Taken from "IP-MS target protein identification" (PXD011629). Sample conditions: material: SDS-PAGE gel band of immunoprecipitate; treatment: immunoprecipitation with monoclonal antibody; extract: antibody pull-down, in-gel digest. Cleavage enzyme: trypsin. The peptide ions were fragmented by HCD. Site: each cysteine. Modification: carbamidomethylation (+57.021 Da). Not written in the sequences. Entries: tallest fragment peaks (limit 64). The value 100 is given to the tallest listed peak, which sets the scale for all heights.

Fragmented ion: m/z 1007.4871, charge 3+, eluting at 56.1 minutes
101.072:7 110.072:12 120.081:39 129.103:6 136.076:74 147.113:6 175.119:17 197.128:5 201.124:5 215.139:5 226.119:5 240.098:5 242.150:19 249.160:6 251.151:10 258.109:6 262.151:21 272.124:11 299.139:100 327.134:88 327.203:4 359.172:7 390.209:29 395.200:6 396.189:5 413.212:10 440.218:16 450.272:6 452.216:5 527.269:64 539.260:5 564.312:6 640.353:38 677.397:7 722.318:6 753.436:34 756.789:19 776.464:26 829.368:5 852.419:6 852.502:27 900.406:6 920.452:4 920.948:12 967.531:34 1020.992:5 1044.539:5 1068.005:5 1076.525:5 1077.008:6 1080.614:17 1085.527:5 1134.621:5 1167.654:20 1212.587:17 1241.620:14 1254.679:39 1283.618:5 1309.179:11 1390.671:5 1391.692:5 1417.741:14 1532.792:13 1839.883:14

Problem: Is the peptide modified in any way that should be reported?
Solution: Yes, as follows: oxidation on M11.

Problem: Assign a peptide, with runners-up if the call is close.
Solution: YYIQNGIQSFM[Oxidation]QNYSSIDVLLHQSR (prob. 0.99)

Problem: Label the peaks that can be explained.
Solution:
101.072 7 imm Q
110.072 12 imm H
120.081 39 imm F
129.103 6 unknown
136.076 74 imm Y
147.113 6 unknown
175.119 17 y1
197.128 5 unknown
201.124 5 internal SI
215.139 5 unknown
226.119 5 unknown
240.098 5 unknown
242.150 19 internal IQ
249.160 6 unknown
251.151 10 internal LH
258.109 6 unknown
262.151 21 y2
272.124 11 unknown
299.139 100 a2
327.134 88 b2
327.203 4 unknown
359.172 7 unknown
390.209 29 y3
395.200 6 unknown
396.189 5 unknown
413.212 10 internal IQNG
440.218 16 b3
450.272 6 unknown
452.216 5 unknown
527.269 64 y4
539.260 5 unknown
564.312 6 unknown
640.353 38 y5
677.397 7 unknown
722.318 6 b6-NH3
753.436 34 y6
756.789 19 unknown
776.464 26 unknown
829.368 5 unknown
852.419 6 b7
852.502 27 y7
900.406 6 unknown
920.452 4 unknown
920.948 12 unknown
967.531 34 y8
1020.992 5 y17^2
1044.539 5 unknown
1068.005 5 unknown
1076.525 5 unknown
1077.008 6 unknown
1080.614 17 y9
1085.527 5 unknown
1134.621 5 unknown
1167.654 20 y10
1212.587 17 unknown
1241.620 14 unknown
1254.679 39 y11
1283.618 5 unknown
1309.179 11 unknown
1390.671 5 unknown
1391.692 5 unknown
1417.741 14 y12
1532.792 13 unknown
1839.883 14 unknown